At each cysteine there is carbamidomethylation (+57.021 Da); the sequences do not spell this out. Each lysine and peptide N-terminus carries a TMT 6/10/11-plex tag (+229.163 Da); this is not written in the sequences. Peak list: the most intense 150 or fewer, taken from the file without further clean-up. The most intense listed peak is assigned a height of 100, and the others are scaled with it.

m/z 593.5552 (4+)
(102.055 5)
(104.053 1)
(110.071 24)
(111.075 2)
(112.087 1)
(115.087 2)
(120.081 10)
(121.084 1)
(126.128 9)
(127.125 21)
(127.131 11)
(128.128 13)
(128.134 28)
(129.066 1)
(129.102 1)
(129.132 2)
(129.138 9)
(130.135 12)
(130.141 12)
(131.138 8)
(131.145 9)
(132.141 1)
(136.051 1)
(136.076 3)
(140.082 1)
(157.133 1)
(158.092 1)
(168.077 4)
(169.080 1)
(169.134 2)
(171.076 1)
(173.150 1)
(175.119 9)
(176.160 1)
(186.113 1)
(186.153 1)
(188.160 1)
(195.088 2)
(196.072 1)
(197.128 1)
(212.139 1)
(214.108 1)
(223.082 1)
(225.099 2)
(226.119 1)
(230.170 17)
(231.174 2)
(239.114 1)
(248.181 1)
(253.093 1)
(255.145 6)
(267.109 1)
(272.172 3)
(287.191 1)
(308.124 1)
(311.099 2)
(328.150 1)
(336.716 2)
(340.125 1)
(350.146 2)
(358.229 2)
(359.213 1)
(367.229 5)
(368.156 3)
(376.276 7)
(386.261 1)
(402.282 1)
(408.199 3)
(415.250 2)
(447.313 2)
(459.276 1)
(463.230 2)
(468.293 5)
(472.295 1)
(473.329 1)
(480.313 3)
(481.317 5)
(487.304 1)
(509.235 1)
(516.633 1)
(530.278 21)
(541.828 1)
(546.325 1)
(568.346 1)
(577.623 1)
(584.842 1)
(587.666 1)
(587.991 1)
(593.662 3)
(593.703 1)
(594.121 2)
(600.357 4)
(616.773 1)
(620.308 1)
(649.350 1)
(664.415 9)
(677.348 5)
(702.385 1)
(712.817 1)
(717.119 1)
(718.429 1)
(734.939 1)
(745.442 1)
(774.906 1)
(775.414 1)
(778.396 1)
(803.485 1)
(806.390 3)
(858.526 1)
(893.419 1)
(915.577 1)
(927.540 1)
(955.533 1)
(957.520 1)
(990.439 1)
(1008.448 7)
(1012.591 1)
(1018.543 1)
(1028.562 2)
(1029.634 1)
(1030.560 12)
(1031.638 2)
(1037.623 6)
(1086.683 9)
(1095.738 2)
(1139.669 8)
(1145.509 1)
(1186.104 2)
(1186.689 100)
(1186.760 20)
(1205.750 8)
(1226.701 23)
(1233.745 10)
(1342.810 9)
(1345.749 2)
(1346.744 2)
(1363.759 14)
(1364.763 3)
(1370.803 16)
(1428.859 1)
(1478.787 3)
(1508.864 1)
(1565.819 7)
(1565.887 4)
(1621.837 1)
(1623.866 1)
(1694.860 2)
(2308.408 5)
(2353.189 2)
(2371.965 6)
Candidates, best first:
#1 QGDFESDHSGYVRPVPVPR | confident
PTMs: only the fixed ones
Elemental formula: C102[13C]4H160N29[15N]O32
Error: -0.1 ppm
Explained intensity: 52%
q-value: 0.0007
Protein: Structural maintenance of chromosomes flexible hinge domain-containing protein 1 (SMCHD1, A6NHR9)
Protein positions: 208-226
Residues whose order the peaks leave open: Y11-R13, P14-V15, P16-V17
Peak assignments: 102.055 [imm. E]; 110.071 [imm. H]; 111.075 [imm. H iso1]; 112.087 [imm. R-NH3]; 120.081 [imm. F]; 121.084 [imm. F iso1]; 126.128 [reporter]; 127.125 [reporter]; 127.131 [reporter]; 128.128 [reporter]; 128.134 [reporter]; 129.132 [reporter]; 129.138 [reporter]; 130.135 [reporter]; 130.141 [reporter]; 131.138 [reporter]; 131.145 [reporter]; 132.141 [reporter iso1]; 136.076 [imm. Y]; 158.092 [y1-NH3]; 175.119 [y1]; 230.170 [whole tag]; 231.174 [whole tag iso1]; 255.145 [y2-NH3]; 272.172 [y2]; 308.124 [int. SGY]; 340.125 [int. SDH]; 358.229 [b1]; 415.250 [b2]; 468.293 [y4]; 530.278 [b3]; 541.828 [y9++]; 616.773 [b9++]; 649.350 [a4]; 664.415 [y6]; 677.348 [b4]; 774.906 [y14-NH3++]; 775.414 [y14-NH3++ iso1]; 778.396 [a5]; 803.485 [y7-NH3]; 806.390 [b5]; 893.419 [b6]; 990.439 [b7-H2O]; 1008.448 [b7]; 1139.669 [y10]; 1145.509 [b8]; 1186.104 [precursor++]; 1226.701 [y11]; 1345.749 [y12-H2O]; 1346.744 [y12-NH3]; 1363.759 [y12]; 1364.763 [y12 iso1]; 1478.787 [y13]; 1565.819 [y14]; 1694.860 [y15]

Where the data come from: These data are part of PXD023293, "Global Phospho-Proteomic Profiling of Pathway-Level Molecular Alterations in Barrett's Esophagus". The sample material stems from Homo sapiens. Experimental condition: material: esophageal biopsy; multiplexed: Barrett's esophagus, paired adjacent normal and non-Barrett's control biopsies. For digestion, trypsin was used. MS instrument: Q Exactive HF-X. Multiply charged fragments may be listed at their singly charged m/z, since the data were charge-deconvoluted.